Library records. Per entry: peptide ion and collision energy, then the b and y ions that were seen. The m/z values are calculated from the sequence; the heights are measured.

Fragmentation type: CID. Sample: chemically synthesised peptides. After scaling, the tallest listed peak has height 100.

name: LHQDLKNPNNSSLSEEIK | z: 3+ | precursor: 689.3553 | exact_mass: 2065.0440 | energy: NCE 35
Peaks
908.458/100 = y16 2+
844.429/31 = y15 2+
251.150/26 = b2
786.915/26 = y14 2+
903.935/25 = b16 2+
609.304/14 = y11 2+
892.462/14 = y8
389.239/13 = y3
805.430/11 = y7
605.314/10 = y5
607.320/9 = b5
666.326/9 = y12 2+
730.373/9 = y13 2+
1006.505/8 = y9
1217.601/8 = y11
379.209/7 = b3
494.236/7 = b4
530.780/7 = b9 2+
260.197/6 = y2
631.318/6 = b11 2+
718.398/6 = y6
731.376/6 = b13 2+
839.413/6 = b15 2+
587.802/5 = b10 2+
849.458/5 = b7
960.477/5 = b17 2+
560.778/4 = y10 2+
674.834/4 = b12 2+
735.415/4 = b6
1331.644/4 = y12
518.282/3 = y4
774.892/3 = b14 2+
359.703/2 = y6 2+
425.233/2 = b7 2+
473.759/2 = b8 2+
946.510/2 = b8
976.987/2 = y17 2+
1120.548/2 = y10
303.161/1 = y5 2+
446.735/1 = y8 2+
END

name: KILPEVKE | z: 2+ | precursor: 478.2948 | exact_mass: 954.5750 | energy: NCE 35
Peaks
601.319/100 = y5
714.403/77 = y6
375.224/60 = y3
680.434/56 = b6
581.366/53 = b5
827.487/48 = y7
242.186/47 = b2
355.270/46 = b3
808.529/21 = b7
276.155/17 = y2
414.247/11 = y7 2+
148.060/6 = y1
404.768/6 = b7 2+
226.665/4 = b4 2+
357.705/4 = y6 2+
452.323/3 = b4
340.721/2 = b6 2+
504.266/2 = y4
301.163/1 = y5 2+
END

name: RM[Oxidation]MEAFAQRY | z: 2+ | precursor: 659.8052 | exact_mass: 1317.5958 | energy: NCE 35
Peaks
755.383/100 = y6
569.268/97 = b9 2+
537.278/82 = y4
564.227/48 = b4
782.332/33 = b6
853.370/27 = b7
635.264/21 = b5
981.428/21 = b8
1015.467/21 = y8
1162.502/21 = y9
378.195/15 = y6 2+
318.136/12 = b5 2+
884.426/12 = y7
338.182/9 = y2
427.188/9 = b7 2+
684.346/9 = y5
304.144/6 = b2
435.184/6 = b3
466.241/6 = y3
342.677/3 = y5 2+
442.717/3 = y7 2+
END

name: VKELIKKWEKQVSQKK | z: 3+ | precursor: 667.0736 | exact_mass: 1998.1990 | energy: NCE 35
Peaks
886.525/100 = y14 2+
927.054/48 = b15 2+
822.004/31 = y13 2+
644.872/17 = y10 2+
765.462/17 = y12 2+
641.898/15 = b10 2+
708.920/13 = y11 2+
863.007/8 = b14 2+
583.381/7 = b5
589.367/7 = y5
755.461/7 = b12 2+
580.825/6 = y9 2+
717.425/6 = y6
950.573/6 = y15 2+
577.850/5 = b9 2+
798.977/5 = b13 2+
845.520/5 = y7
357.213/4 = b3
490.298/4 = y4
711.476/4 = b6
839.571/4 = b7
228.171/3 = b2
513.329/3 = b8 2+
705.927/3 = b11 2+
1154.693/3 = b9
1160.642/3 = y9
275.208/2 = y2
423.264/2 = y7 2+
470.297/2 = b4
974.563/2 = y8
356.242/1 = b6 2+
403.266/1 = y3
END

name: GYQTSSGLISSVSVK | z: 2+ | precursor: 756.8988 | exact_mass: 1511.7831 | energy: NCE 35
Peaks
606.346/100 = y6
889.535/81 = y9
976.567/75 = y10
519.314/55 = y5
719.430/52 = y7
907.452/50 = b9
1164.647/41 = y12
1063.599/35 = y11
994.484/28 = b10
646.856/27 = y13 2+
333.213/24 = y3
794.368/21 = b8
832.514/19 = y8
1180.584/18 = b12
432.282/14 = y4
450.198/11 = b4
624.262/11 = b6
1366.685/9 = b14
537.230/8 = b5
1267.616/7 = b13
1081.516/6 = b11
349.151/5 = b3
681.284/5 = b7
246.181/3 = y2
728.388/2 = y14 2+
1292.706/2 = y13
END

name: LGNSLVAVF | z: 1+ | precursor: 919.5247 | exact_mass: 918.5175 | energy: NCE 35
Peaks
754.446/100 = b8
655.377/31 = b7
584.340/24 = b6
485.272/7 = b5
635.376/2 = y6
END

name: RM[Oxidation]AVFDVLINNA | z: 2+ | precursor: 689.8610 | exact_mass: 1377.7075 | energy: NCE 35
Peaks
645.337/100 = b11 2+
1061.581/80 = b9
948.497/52 = b8
835.413/38 = b7
531.294/28 = b9 2+
544.309/26 = y5
474.249/21 = b4
318.141/20 = y3
588.316/19 = b10 2+
431.225/16 = y4
1175.624/14 = b10
643.377/9 = y6
736.345/8 = b6
621.318/7 = b5
905.473/5 = y8
418.210/4 = b7 2+
758.404/4 = y7
368.676/3 = b6 2+
204.098/2 = y2
375.181/2 = b3
1004.541/2 = y9
1075.578/1 = y10
END

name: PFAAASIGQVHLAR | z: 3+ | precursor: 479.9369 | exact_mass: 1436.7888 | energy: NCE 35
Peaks
596.827/100 = b12 2+
561.823/28 = y11 2+
526.304/26 = y10 2+
245.128/25 = b2
490.785/22 = y9 2+
670.875/22 = y13 2+
496.299/21 = y4
780.448/19 = y7
316.166/17 = b3
359.240/12 = y3
390.727/11 = y7 2+
458.240/11 = b5
387.203/10 = b4
246.156/9 = y2
595.367/9 = y5
447.269/8 = y8 2+
540.285/6 = b11 2+
248.653/5 = y4 2+
545.272/5 = b6
298.187/4 = y5 2+
723.426/4 = y6
175.119/3 = y1
893.532/3 = y8
632.346/2 = b13 2+
843.436/2 = b9
980.564/2 = y9
362.217/1 = y6 2+
658.356/1 = b7
END

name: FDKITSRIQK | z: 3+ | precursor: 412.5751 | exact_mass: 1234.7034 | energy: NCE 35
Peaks
487.311/100 = y8 2+
545.306/90 = b9 2+
544.357/79 = y4
423.264/41 = y7 2+
366.722/26 = y6 2+
147.113/23 = y1
263.103/23 = b2
481.277/15 = b8 2+
504.282/15 = b4
732.436/10 = y6
388.255/8 = y3
845.520/8 = y7
275.171/5 = y2
346.684/5 = b6 2+
424.735/5 = b7 2+
631.389/5 = y5
303.168/3 = b5 2+
316.198/3 = y5 2+
605.329/3 = b5
END

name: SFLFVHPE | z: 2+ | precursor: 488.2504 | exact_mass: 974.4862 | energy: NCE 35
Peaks
741.393/100 = y6
235.108/52 = b2
628.309/45 = y5
348.192/32 = b3
481.241/28 = y4
382.172/14 = y3
594.329/11 = b5
371.200/7 = y6 2+
245.113/6 = y2
495.260/6 = b4
444.734/4 = y7 2+
731.388/4 = b6
366.197/1 = b6 2+
414.724/1 = b7 2+
END

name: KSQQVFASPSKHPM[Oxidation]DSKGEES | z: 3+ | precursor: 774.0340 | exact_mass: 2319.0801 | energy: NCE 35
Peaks
995.399/100 = y9
842.909/91 = b15 2+
875.391/87 = y16 2+
636.284/59 = y6
876.457/57 = b8
1096.500/50 = y20 2+
722.822/46 = y13 2+
1043.505/44 = b19 2+
718.388/43 = b6
566.732/41 = y10 2+
1188.637/41 = b11
498.203/31 = y9 2+
674.296/31 = y12 2+
924.925/31 = y17 2+
950.473/30 = b17 2+
571.320/24 = b5
663.352/24 = b12 2+
766.338/24 = y14 2+
988.955/24 = y18 2+
801.857/22 = y15 2+
751.310/20 = y7
711.878/19 = b13 2+
1132.458/19 = y10
789.425/17 = b7
886.425/15 = b16 2+
1052.984/13 = y19 2+
594.822/11 = b11 2+
549.251/9 = y5
978.983/9 = b18 2+
530.775/7 = b10 2+
898.346/7 = y8
1060.542/7 = b10
344.193/6 = b3
472.251/6 = b4
630.780/6 = y11 2+
421.157/4 = y4
785.396/4 = b14 2+
973.510/4 = b9
1108.026/4 = b20 2+
1325.696/4 = b12
1444.637/4 = y13
235.092/2 = y2
449.677/2 = y8 2+
END

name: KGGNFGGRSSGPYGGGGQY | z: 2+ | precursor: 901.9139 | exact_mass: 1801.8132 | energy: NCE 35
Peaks
811.377/100 = b18 2+
1265.602/31 = b13
1299.571/31 = y14
855.363/23 = y9
747.348/20 = b17 2+
837.866/20 = y18 2+
1005.486/20 = b11
798.342/19 = y8
861.433/15 = b9
1674.725/14 = y18
774.401/13 = b8
1242.550/13 = y13
538.226/12 = y6
1446.640/12 = y15
718.837/11 = b16 2+
1322.624/11 = b14
948.465/9 = b10
690.326/8 = b15 2+
661.815/6 = b14 2+
942.395/6 = y10
1029.427/6 = y11
1493.688/6 = b17
357.188/5 = b4
633.305/5 = b13 2+
701.289/5 = y7
1185.528/5 = y12
504.257/4 = b5
618.299/4 = b7
809.356/4 = y17 2+
503.247/3 = b11 2+
780.845/3 = y16 2+
1102.539/3 = b12
1379.645/3 = b15
1436.667/3 = b16
1617.704/3 = y17
310.140/2 = y2
367.161/2 = y3
474.736/2 = b10 2+
481.204/2 = y5
561.278/2 = b6
723.823/2 = y15 2+
1560.683/2 = y16
END